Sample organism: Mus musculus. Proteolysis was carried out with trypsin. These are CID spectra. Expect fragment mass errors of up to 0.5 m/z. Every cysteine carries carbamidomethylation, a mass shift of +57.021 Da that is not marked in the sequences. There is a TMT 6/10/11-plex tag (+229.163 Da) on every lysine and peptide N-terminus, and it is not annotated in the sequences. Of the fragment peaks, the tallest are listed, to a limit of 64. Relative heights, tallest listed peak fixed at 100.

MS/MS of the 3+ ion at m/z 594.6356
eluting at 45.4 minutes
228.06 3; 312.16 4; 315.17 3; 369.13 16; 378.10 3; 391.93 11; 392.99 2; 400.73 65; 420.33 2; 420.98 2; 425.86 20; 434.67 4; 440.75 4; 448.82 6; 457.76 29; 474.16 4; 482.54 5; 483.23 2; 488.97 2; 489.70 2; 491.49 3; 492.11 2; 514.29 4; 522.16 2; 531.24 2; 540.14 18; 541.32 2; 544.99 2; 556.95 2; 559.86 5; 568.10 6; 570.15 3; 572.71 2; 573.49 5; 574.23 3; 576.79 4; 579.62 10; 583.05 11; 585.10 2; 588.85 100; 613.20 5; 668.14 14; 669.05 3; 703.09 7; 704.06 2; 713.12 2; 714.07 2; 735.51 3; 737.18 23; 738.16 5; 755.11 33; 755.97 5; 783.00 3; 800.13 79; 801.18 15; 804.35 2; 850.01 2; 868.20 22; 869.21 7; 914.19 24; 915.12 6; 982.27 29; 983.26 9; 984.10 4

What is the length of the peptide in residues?
12 residues.

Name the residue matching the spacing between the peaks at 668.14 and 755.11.
The gap equals 86.97 and corresponds to serine (S), which has a residue mass of 87.03.

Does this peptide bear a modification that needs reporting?
No modification to report.

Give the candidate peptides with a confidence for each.
1) YFQSLNPYNNHR (99%)

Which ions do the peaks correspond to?
425.86	y3
703.09	y5
800.13	y6
400.73	y6²⁺
914.19	y7
457.76	y7²⁺
668.14	b3
755.11	b4
868.20	b5
982.27	b6
804.35	b11²⁺
737.18	b4-H2O
391.93	y6-NH3²⁺ or y6-H2O²⁺
669.05	b3+i
704.06	y5+i
755.97	b4+i
801.18	y6+i
869.21	b5+i
915.12	y7+i
983.26	b6+i

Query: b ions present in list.
b3, b4, b5, b6 and b11.

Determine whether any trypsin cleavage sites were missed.
None were missed.

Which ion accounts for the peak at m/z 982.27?
The peak at m/z 982.27 is assigned to b6, which represents the first 6 residues (YFQSLN), charge 1+.